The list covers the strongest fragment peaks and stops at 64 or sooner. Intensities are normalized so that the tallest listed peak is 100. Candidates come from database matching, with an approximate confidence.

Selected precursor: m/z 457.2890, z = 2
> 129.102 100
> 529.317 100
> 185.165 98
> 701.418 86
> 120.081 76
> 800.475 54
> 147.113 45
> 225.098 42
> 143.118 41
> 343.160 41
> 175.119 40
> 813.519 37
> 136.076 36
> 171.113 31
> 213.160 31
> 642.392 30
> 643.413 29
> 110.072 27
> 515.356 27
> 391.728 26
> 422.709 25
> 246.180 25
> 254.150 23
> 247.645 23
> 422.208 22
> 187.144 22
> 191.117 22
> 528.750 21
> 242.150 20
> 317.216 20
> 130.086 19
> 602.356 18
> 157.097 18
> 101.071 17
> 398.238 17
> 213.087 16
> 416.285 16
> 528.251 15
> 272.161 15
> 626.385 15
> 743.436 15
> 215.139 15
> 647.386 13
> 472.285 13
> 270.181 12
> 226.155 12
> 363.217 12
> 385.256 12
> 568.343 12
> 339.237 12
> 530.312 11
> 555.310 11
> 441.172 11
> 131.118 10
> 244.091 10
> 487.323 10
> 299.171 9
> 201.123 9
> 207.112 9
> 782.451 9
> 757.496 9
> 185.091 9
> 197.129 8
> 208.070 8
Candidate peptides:
1. IVVDQIVK (firm, 99%)
Formula: C42H76N10O12 | Calculated monoisotopic mass: 912.5644 Da | Precursor error: -1.1 ppm | Backbone bonds with an ion: 7 of 7 | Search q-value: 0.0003
Peak assignments:
- y1-H2O, 129.102
- a2, 185.165
- y6, 701.418
- y7, 800.475
- y1, 147.113
- int VDQ, 343.160
- b2, 213.160
- y2, 246.180
- y1-NH3, 130.086
- y5, 602.356
- imm. Q, 101.071
- b5, 555.310
- y4, 487.323
Looks chimeric with: VGLQVVAVK/2 at m/z 456.80, with b2 157.097, b3 270.181, y3 317.216, b4 398.238, y4 416.285, y5 515.356, y6 643.413, y8 813.519

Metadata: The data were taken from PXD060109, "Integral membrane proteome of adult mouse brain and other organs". In terms of species, the sample is from Mus musculus. Sample conditions: genotype: wild type; material: intestine; extract: integral membrane fraction (carbonate-extracted); time: adult. Enzymatic digestion was performed using trypsin.